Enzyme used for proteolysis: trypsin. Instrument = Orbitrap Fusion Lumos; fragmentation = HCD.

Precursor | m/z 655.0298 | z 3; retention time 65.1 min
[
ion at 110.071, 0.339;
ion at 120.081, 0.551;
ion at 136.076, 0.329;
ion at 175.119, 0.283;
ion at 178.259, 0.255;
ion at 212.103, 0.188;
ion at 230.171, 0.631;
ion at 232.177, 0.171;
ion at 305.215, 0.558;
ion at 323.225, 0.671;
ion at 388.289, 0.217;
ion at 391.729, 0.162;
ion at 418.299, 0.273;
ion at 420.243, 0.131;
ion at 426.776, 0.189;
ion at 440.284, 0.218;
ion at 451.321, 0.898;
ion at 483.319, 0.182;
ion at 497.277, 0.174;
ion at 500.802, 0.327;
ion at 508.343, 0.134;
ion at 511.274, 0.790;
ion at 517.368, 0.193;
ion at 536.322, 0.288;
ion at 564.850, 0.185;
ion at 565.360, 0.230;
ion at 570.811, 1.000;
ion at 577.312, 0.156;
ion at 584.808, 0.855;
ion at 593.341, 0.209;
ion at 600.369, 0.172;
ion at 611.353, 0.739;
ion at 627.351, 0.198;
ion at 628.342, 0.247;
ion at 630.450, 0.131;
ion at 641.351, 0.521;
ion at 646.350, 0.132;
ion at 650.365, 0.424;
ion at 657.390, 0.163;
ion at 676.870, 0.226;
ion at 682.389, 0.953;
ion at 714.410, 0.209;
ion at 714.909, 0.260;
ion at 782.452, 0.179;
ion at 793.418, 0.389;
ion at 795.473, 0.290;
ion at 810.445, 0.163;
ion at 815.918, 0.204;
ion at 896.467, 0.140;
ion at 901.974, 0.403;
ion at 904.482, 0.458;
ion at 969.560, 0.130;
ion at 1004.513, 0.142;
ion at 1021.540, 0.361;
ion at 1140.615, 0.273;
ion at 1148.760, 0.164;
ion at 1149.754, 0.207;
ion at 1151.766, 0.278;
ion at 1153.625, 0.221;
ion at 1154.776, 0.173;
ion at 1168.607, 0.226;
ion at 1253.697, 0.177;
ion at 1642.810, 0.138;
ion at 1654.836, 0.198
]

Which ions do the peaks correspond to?
* 120.081 = imm F
* 305.215 = tag ion
* 451.321 = y1
* 511.274 = b6^2
* 584.808 = b7^2
* 593.341 = y2-H2O
* 611.353 = y2
* 641.351 = b8^2
* 646.350 = b3-NH3
* 676.870 = b9^2
* 682.389 = y3
* 782.452 = a4
* 793.418 = b4-NH3
* 795.473 = y4
* 810.445 = b4
* 1004.513 = b6-NH3
* 1021.540 = b6
* 1140.615 = a7
* 1168.607 = b7

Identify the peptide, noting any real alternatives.
* (+304.21)-RDSFPNFLAC(+57.02)K(+304.21), 98%

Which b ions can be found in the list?
b4, b6, b7, b8 and b9.

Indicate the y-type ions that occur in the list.
y1, y2, y3 and y4.

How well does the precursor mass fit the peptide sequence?
Theoretical m/z = 655.0287, thus error = +1.7 ppm.

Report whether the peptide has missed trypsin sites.
1 in total, after R1.